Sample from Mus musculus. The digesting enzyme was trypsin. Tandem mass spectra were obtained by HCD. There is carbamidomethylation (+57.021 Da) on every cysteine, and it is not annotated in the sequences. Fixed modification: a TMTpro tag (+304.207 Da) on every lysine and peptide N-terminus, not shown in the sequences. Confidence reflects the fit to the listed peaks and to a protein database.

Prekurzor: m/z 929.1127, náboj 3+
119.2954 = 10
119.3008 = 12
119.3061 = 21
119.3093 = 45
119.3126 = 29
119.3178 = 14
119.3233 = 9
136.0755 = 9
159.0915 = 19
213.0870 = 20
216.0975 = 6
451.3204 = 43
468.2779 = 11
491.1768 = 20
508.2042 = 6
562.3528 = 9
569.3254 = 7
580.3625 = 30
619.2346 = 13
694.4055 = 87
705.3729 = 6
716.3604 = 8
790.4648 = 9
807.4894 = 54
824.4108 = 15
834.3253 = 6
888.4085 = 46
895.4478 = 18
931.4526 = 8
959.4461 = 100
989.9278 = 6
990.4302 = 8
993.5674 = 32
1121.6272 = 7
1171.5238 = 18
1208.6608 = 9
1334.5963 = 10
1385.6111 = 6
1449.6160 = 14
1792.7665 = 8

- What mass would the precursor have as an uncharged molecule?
  Result 2784.316 Da; calc: (m/z − 1.00728) × 3.

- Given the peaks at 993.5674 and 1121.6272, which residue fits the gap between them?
  The spacing of 128.0598 matches glutamine (Q), whose residue mass is 128.0586.

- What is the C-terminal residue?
  K, that is, lysine.

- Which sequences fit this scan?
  {"YTM[Oxidation]GDAPDYDQSQWLNEK": "99%"}

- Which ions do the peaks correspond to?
  y1: 451.3204
y2: 580.3625
y3: 694.4055
y4: 807.4894
y5: 993.5674
y6: 1121.6272
y7: 1208.6608
b1: 468.2779
b2: 569.3254
b3: 716.3604
b5: 888.4085
b6: 959.4461
b8: 1171.5238
b9: 1334.5963
b10: 1449.6160
b13: 1792.7665
y2-H2O: 562.3528
y4-NH3: 790.4648
b5-CH4SO: 824.4108
b6-CH4SO: 895.4478
b10-CH4SO: 1385.6111
a6: 931.4526
int(PD): 213.0870
int(QS): 216.0975
int(PDYD): 491.1768
int(PDYDQ): 619.2346
immonium Y: 136.0755
immonium W: 159.0915

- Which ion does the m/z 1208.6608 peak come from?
  m/z 1208.6608 = y7; the last 7 residues (SQWLNEK), charge 1+.

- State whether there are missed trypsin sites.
  No missed sites.

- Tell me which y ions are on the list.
  y1, y2, y3, y4, y5, y6 and y7.